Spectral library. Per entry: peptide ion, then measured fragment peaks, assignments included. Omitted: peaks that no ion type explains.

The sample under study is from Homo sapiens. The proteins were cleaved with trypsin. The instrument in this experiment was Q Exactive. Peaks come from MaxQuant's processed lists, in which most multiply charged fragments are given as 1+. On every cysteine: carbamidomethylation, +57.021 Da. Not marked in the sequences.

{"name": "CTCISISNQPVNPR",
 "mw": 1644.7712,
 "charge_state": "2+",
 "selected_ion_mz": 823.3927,
 "peaks": [[133.043, 447, "a1"], [175.119, 69, "y1"], [234.090, 137, "a2"], [262.085, 141, "b2"], [272.170, 577, "y2"], [311.171, 80, "internal PVN"], [386.213, 130, "y3"], [404.104, 275, "b3-H2O"], [422.115, 504, "b3"], [582.335, 757, "y5"], [911.465, 713, "y8"], [1024.547, 267, "y9"], [1111.588, 1000, "y10"], [1224.673, 257, "y11"], [1384.697, 121, "y12"]]}
Chance of being right: 0.99